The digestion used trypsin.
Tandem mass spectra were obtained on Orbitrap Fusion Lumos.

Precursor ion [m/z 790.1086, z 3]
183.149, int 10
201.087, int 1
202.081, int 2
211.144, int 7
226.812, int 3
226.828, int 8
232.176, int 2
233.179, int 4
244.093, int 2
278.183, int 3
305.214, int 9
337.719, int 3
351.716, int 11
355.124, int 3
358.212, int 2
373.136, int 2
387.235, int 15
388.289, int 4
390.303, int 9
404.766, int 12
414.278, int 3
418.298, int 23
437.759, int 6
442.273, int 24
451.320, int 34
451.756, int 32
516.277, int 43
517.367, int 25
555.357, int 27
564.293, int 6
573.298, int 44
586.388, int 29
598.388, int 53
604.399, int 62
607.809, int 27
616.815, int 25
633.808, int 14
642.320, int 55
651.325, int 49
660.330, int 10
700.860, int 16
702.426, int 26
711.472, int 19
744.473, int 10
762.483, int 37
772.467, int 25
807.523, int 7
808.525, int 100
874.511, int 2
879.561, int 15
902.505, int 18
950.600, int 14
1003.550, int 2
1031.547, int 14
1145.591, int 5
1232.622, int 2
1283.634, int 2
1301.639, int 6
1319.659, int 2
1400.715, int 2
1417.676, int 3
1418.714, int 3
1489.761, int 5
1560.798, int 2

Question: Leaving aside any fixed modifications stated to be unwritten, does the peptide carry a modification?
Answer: Reportable modification: yes; a TMTpro tag on the N-terminus and a TMTpro tag on K16.

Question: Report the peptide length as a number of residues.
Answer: Peptide length = 16 residues.

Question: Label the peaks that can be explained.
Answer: 451.320: y1, 598.388: y2, 711.472: y3, 808.525: y4, 404.766: y4(2+), 879.561: y5, 950.600: y6, 442.273: b1, 555.357: b2, 278.183: b2(2+), 702.426: b3, 351.716: b3(2+), 387.235: b4(2+), 902.505: b5, 451.756: b5(2+), 1031.547: b6, 516.277: b6(2+), 1145.591: b7, 573.298: b7(2+), 1232.622: b8, 616.815: b8(2+), 1319.659: b9, 660.330: b9(2+), 1418.714: b10, 1489.761: b11, 1560.798: b12, 564.293: b7-H2O(2+), 607.809: b8-H2O(2+), 1301.639: b9-H2O, 651.325: b9-H2O(2+), 1400.715: b10-H2O, 700.860: b10-H2O(2+), 414.278: a1, 874.511: a5, 1003.550: a6, 183.149: internal-PL-CO, 201.087: internal-AE, 202.081: internal-NS, 211.144: internal-PL, 244.093: internal-EN, 355.124: internal-EEN-H2O, 358.212: internal-PLF, 373.136: internal-EEN, 305.214: intact tag

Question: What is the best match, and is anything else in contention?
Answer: [TMTpro]-HIFAEENSSVAAPLFK[TMTpro] (firm)

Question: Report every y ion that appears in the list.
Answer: y1, y2, y3, y4, y5 and y6.

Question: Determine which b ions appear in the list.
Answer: b1, b2, b3, b4, b5, b6, b7, b8, b9, b10, b11 and b12.